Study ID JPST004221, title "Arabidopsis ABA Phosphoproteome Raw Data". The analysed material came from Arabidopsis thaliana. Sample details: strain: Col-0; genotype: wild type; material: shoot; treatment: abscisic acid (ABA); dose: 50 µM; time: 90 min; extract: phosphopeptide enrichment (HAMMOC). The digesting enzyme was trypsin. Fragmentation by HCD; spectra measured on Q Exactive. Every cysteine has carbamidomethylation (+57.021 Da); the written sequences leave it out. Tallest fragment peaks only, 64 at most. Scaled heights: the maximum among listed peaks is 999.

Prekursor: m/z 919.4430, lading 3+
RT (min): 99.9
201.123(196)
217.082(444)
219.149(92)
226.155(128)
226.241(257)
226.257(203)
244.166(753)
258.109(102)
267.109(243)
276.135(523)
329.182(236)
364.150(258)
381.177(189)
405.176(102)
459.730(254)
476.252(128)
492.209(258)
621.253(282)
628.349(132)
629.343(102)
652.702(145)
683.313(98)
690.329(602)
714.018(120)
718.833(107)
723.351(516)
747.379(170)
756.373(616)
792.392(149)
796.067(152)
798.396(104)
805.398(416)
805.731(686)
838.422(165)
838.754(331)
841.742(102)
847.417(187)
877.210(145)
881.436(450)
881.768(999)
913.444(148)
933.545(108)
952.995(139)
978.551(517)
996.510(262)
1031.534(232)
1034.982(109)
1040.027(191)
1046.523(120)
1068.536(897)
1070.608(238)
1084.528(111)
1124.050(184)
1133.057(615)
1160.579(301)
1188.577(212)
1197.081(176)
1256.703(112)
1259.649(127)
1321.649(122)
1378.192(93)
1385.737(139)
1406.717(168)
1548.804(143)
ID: TDFQEGSSDQLYESVHSQIFTLPK (0.99)
PTMs: none; Elemental formula: C122H182N30O43; Theoretical neutral mass: 2755.2977 Da; Precursor mass error: +3.4 ppm; Bond coverage: 13 of 23; Precursor neutral mass: 2755.307 Da
Peak labels: 1068.536 [y_19^2], 244.166 [y_2], 1133.057 [y_20^2], 217.082 [b_2], 621.253 [b_5], 996.510 [y_17^2], 492.209 [b_4], 364.150 [b_3], 1070.608 [y_9], 329.182 [internal-SQI], 1188.577 [y_21-17^2], 1040.027 [y_18^2], 847.417 [y_22^3], 1124.050 [y_20-18^2], 1197.081 [y_21^2], 913.444 [precursor-18^3], 1548.804 [y_13], 1385.737 [y_12], 952.995 [y_16^2], 476.252 [internal-SQIF], 226.155 [y_2-18], 1256.703 [y_11], 933.545 [y_8], 798.396 [y_21^3], 405.176 [internal-FQE]
Another precursor seems to contribute: HEGSVATIGITDHAQDHLGEVVFVELPEANSSVSK (4+), giving 267.109 [b_2], 1031.534 [y_10], 1160.579 [y_11], 1259.649 [y_12], 1406.717 [y_13]